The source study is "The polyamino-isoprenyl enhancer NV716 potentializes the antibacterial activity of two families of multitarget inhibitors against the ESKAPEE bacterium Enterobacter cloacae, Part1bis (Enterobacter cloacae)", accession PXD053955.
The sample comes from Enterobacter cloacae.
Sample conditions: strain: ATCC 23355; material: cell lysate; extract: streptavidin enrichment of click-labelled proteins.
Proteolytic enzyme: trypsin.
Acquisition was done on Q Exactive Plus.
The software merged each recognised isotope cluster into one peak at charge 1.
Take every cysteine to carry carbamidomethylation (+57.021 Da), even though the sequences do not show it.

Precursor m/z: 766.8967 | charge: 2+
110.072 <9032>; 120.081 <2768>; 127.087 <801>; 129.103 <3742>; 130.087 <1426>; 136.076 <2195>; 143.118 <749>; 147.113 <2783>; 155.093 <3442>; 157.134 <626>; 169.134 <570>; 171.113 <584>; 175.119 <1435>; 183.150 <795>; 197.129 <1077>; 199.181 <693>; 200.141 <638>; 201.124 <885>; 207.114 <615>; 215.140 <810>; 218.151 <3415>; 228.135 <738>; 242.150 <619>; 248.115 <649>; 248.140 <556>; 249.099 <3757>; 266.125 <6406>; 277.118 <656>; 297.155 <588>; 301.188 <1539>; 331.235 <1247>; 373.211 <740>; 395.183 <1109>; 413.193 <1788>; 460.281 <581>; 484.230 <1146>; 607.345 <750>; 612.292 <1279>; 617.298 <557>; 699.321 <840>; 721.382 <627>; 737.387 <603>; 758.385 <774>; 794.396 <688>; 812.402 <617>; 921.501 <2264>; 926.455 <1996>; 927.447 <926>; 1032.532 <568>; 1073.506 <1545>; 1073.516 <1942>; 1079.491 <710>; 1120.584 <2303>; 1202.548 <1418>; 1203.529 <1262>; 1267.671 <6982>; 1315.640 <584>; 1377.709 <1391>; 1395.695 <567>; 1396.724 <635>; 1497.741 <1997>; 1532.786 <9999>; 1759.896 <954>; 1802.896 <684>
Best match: HQFAQSLNFEIAK (secure)
Mods: none; Share of listed intensity explained: 73%; Bond coverage: 11 of 12; Stretches of unproven order: H1-Q2
Fragment matches:
147.113: y1+ +K
218.151: y2+ +A
331.235: y3+ +I
460.281: y4+ +E
607.345: y5+ +F
721.382: y6+ +N
921.501: y8+ +SL
1120.584: y10+ +AQ
1267.671: y11+ +F
266.125: b2+ +HQ
413.193: b3+ +F
484.230: b4+ +A
612.292: b5+ +Q
699.321: b6+ +S
812.402: b7+ +L
926.455: b8+ +N
1073.516: b9+ +F
1202.548: b10+ +E
1315.640: b11+ +I
129.103: y1-H2O+
130.087: y1-NH3+
200.141: y2-H2O+
201.124: y2-NH3+
1032.532: y9-NH3+
1377.709: y12-H2O+
248.115: b2-H2O+
249.099: b2-NH3+
395.183: b3-H2O+
794.396: b7-H2O+
758.385: prec-NH3++
1532.786: prec+
228.135: int LN
277.118: int FE
110.072: imm. H
120.081: imm. F